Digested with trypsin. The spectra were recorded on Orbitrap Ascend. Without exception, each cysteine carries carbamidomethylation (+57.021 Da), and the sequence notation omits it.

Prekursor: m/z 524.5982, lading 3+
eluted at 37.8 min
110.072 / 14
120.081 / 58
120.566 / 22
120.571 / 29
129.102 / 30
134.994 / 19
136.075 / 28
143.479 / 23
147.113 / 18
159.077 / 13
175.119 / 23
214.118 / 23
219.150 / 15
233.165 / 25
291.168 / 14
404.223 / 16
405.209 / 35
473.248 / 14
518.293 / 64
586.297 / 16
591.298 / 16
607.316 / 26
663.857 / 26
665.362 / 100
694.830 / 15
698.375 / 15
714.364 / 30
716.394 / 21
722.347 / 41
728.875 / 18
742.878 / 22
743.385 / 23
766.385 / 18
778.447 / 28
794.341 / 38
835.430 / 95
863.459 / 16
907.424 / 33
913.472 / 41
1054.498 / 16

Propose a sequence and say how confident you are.
SGNDRYTLFINGSK (0.99)

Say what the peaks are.
665.362 y6+
518.293 y5+
120.081 immonium F
794.341 b7+
405.209 y4+
907.424 b8+
129.102 y1-H2O+
714.364 y12++
136.075 immonium Y
778.447 y7+
743.385 y13++ isotope
742.878 y13++
147.113 y1+
1054.498 b9+
291.168 y3+

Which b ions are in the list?
b7, b8 and b9.

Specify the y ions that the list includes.
y1, y3, y4, y5, y6, y7, y12 and y13.